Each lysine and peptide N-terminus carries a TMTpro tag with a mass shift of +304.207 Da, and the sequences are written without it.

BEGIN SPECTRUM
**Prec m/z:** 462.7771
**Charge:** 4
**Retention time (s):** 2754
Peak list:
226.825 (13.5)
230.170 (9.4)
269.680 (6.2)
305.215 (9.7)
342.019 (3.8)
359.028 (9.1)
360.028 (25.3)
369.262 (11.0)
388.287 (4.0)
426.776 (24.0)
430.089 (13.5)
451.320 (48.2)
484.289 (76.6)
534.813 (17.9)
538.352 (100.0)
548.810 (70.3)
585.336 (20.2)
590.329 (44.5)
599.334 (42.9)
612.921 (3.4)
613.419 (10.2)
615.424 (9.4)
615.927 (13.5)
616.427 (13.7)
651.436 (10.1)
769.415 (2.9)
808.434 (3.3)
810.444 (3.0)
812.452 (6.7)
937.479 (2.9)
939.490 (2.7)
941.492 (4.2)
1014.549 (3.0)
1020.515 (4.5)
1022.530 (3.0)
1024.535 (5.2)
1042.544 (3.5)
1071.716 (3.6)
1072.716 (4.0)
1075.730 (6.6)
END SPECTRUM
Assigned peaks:
538.352	y(2)
484.289	b(3)^2
548.810	b(4)^2
451.320	y(1)
590.329	b(5)-18^2
599.334	b(5)^2
426.776	b(2)^2
369.262	b(1)^2
651.436	y(3)
305.215	whole tag
269.680	y(2)^2
Candidates:
1) KDDETLSK: firm
Mods: only the fixed ones
Monoisotopic mass: 1847.0822 Da
Mass error: -1.6 ppm
Bond coverage: 7 of 7
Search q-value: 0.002
Precursor neutral mass: 1847.079 Da
Order not fixed by the main ion series: none

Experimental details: Digest: trypsin. Data were collected on Orbitrap Fusion Lumos.